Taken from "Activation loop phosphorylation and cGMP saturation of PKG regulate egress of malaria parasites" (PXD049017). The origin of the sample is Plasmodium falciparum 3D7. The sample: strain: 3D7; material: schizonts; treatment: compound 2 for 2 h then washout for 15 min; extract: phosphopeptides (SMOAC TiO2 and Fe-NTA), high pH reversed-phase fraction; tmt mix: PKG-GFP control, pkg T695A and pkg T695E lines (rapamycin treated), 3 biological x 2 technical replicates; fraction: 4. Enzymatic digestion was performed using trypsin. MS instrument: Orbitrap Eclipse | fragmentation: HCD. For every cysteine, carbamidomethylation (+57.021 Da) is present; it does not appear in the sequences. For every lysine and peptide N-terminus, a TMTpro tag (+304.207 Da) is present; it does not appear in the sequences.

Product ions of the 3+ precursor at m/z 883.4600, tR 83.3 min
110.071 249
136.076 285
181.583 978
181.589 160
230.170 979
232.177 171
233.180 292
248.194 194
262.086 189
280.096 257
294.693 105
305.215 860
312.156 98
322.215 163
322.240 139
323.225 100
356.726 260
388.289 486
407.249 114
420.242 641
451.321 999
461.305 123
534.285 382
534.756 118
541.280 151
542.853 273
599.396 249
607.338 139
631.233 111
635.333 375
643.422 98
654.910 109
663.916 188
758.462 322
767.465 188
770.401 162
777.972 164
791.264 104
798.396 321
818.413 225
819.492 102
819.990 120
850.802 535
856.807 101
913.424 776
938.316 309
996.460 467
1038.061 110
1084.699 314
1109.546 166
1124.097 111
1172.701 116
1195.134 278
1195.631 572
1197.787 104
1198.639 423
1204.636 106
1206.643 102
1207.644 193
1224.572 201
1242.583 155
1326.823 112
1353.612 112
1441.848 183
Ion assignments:
Imm-Y	136.076
cleaved tag	305.215
b1	420.242
y1	451.321
b2	534.285
y4++	542.853
y5++	599.396
a3	607.338
b3	635.333
y6-H2O++	654.910
y6++	663.916
a4	770.401
y8++	777.972
b4	798.396
y9-H3PO4++	819.492
y9-H3PO4++ iso1	819.990
parent-H3PO4+++	850.802
b5	913.424
b6-H3PO4	996.460
y4	1084.699
b7-H3PO4	1109.546
y5	1197.787
b8-H3PO4	1224.572
y6	1326.823
b9-H3PO4	1353.612
y7	1441.848
Proposed sequence: DNTYDT[+79.9663]LDELSNKK [secure]
Modifications: phosphorylation on T6 | Explained intensity: 48% | Cleavages seen: 11 of 13 | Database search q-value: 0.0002